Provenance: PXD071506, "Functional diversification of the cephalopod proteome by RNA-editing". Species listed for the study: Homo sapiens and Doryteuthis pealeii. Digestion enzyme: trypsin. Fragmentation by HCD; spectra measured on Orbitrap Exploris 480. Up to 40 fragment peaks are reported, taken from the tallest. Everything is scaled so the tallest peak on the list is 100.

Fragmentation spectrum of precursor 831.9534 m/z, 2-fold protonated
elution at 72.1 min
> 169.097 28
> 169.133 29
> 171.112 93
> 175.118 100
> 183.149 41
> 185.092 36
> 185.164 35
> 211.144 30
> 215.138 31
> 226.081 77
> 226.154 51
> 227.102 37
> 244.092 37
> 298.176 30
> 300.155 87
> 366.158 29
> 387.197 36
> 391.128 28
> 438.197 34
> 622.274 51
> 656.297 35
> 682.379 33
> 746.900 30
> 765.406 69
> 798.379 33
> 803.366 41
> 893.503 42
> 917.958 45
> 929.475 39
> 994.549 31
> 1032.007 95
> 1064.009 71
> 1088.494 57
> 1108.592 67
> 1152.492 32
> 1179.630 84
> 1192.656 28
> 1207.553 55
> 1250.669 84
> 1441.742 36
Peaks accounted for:
175.118: y1+ +R
765.406: y6+
893.503: y7+ +K
994.549: y8+ +T
1108.592: y9+ +N
1179.630: y10+ +A
1250.669: y11+ +A
682.379: y12++ +L
746.900: y13++ +E
171.112: b2+ +AV
300.155: b3+ +E
Hits:
* AVELAANTKGIC[+57.0215]FIR (confident, 99%)
Elemental formula: C73H123N21O21S
Calculated mass: 1661.8923 Da
Error: -0.0 ppm
Matched intensity: 37%
Bonds covered: 9 of 14
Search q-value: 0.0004
From protein: Transketolase (TKT, P29401)
Location: 457-471